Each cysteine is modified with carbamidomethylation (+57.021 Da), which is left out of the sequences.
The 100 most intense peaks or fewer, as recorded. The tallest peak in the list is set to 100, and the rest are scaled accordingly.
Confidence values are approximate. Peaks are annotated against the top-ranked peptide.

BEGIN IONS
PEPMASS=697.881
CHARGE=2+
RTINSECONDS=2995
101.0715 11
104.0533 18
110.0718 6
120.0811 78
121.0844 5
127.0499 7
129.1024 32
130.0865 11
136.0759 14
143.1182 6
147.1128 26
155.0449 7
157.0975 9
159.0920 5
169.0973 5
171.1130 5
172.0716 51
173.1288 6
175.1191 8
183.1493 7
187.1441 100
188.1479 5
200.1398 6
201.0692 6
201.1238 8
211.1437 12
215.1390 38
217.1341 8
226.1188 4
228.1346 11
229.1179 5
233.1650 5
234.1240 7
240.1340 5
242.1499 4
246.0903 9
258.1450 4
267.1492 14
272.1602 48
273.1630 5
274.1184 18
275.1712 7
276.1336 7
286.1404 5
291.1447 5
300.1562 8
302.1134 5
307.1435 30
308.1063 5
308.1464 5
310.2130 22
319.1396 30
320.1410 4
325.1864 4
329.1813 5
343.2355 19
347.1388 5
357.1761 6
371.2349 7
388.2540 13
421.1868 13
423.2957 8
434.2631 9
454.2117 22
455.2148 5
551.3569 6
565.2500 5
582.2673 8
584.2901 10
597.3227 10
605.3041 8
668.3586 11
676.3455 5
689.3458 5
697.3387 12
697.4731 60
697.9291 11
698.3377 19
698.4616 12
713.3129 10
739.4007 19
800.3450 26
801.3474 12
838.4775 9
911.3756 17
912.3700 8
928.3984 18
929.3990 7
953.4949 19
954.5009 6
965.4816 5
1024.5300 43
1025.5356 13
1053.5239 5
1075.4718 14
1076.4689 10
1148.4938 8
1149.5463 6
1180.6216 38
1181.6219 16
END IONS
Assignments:
* 129.1024 = y1-H2O
* 130.0865 = y1-NH3
* 136.0759 = imm. Y
* 147.1128 = y1
* 187.1441 = a2
* 188.1479 = a2 isotope
* 215.1390 = b2
* 228.1346 = GVA internal
* 242.1499 = VAA internal
* 272.1602 = b3
* 273.1630 = b3 isotope
* 286.1404 = VAD internal
* 343.2355 = a4
* 357.1761 = ADVA internal
* 371.2349 = b4
* 434.2631 = y4
* 597.3227 = y5
* 668.3586 = y6
* 739.4007 = y7
* 838.4775 = y8
* 953.4949 = y9
* 954.5009 = y9 isotope
* 1024.5300 = y10
* 1025.5356 = y10 isotope
* 1180.6216 = y12
* 1181.6219 = y12 isotope
Hits:
1. TLGVADVAAYSSLK - 0.99
Mods: none
Calculated monoisotopic mass: 1393.7453 Da
Share of listed intensity explained: 38%
Bond coverage: 10 of 13
Protein match: AIMP2 thioredoxin-like domain-containing protein (PSYICH_LOCUS12524, A0A9P0D9Y5)
Residues: 285-298
Taxon: Psylliodes chrysocephalus
Residues whose order the peaks leave open: T1-L2, S11-L13

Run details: Sample from Psylliodes chrysocephalus. Digest: trypsin. Instrument: Q Exactive; fragmentation: HCD.